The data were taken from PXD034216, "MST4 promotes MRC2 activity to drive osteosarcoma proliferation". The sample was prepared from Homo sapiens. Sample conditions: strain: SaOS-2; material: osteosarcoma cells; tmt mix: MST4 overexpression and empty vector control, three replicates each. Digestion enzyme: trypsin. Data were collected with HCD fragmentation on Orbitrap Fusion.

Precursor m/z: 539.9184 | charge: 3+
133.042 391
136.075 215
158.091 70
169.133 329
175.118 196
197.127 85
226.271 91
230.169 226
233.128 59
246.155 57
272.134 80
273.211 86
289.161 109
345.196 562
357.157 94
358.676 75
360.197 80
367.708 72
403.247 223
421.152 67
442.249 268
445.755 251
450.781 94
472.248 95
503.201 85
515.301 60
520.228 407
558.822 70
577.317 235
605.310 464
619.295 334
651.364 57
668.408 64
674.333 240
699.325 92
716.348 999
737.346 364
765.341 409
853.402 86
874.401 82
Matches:
#1 (+229.16)-DPYC(+57.02)HPVC(+57.02)ANR: high
Mods: a TMT 6/10/11-plex tag on the N-terminus, carbamidomethylation on C4 and carbamidomethylation on C8; Chemical formula: C65[13C]4H105N20[15N]O20S2; Cleavages seen: 10 of 10; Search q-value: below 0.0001; From protein: General transcription factor 3C polypeptide 5 (GTF3C5, Q9Y5Q8); Order taken from the database: none
Peaks accounted for:
- imm(C(cam)), 133.042
- imm(Y), 136.075
- y(1)-NH3, 158.091
- internal-PV-CO, 169.133
- y(1), 175.118
- internal-PV, 197.127
- cleaved tag, 230.169
- y(2)-NH3, 272.134
- y(2), 289.161
- b(1), 345.196
- internal-PVC(+57.02), 357.157
- y(6)++, 358.676
- y(3), 360.197
- internal-PYC(+57.02), 421.152
- b(2), 442.249
- y(4)-NH3, 503.201
- y(4), 520.228
- a(3), 577.317
- b(3), 605.310
- y(5), 619.295
- y(6)-NH3, 699.325
- y(6), 716.348
- a(4), 737.346
- b(4), 765.341
- y(7), 853.402